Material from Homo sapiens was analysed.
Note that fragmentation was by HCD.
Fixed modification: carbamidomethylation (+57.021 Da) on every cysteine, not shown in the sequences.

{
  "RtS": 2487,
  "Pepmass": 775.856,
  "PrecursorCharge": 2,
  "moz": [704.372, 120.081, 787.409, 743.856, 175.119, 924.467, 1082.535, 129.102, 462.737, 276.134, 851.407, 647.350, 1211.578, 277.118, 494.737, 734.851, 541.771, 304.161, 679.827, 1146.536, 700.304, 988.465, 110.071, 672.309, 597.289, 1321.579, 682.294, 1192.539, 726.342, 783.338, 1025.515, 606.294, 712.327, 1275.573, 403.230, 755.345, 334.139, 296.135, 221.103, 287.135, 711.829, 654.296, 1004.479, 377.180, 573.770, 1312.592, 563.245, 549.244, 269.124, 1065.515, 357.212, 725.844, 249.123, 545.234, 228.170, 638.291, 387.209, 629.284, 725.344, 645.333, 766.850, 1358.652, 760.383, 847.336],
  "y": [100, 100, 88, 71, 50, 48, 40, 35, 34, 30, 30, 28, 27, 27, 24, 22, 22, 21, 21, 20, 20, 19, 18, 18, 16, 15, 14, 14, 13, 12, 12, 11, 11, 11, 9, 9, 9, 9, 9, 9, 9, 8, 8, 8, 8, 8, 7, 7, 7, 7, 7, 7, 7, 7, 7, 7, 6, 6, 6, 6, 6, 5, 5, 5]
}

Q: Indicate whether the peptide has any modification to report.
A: Yes, list oxidation on M8.

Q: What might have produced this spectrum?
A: GAFEGTHM[Oxidation]GPFVER (prob. 0.99)

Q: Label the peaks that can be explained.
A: 110.07 imm(H) | 120.08 imm(F) | 175.12 y1 | 249.12 int(FE-CO) | 276.13 b3 | 277.12 int(FE) | 287.14 y2-NH3 | 296.14 int(GTH) | 304.16 y2 | 334.14 int(FEG) | 403.23 y3 | 462.74 y8-CH4SO^2 | 494.74 y8^2 | 541.77 y10-CH4SO^2 | 545.23 b6-H2O | 563.25 b6 | 573.77 y10^2 | 606.29 y11-CH4SO^2 | 629.28 y11-H2O^2 | 638.29 y11^2 | 647.35 y5 | 672.31 a7 | 679.83 y12-CH4SO^2 | 682.29 b7-H2O | 700.30 b7 | 704.37 y6 | 711.83 y12^2 | 712.33 y12^2 M+1 | 743.86 parent-CH4SO^2 | 766.85 parent-H2O^2 | 783.34 b8-CH4SO | 787.41 y7-CH4SO | 847.34 b8 | 851.41 y7 | 924.47 y8-CH4SO | 988.47 y8 | 1025.52 y9-CH4SO | 1082.54 y10-CH4SO | 1146.54 y10 | 1211.58 y11-CH4SO | 1275.57 y11 | 1312.59 b13-CH4SO | 1358.65 y12-CH4SO

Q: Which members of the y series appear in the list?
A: y1, y2, y3, y5, y6, y7, y8, y10, y11 and y12.

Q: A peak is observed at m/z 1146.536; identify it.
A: m/z 1146.536 is due to y10, that is, the last 10 residues (GTHMGPFVER), charge 1+.

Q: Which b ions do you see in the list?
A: b3, b6, b7 and b8.

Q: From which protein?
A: EH domain-containing protein 2 (EHD2, Q9NZN4), residues 412 to 425.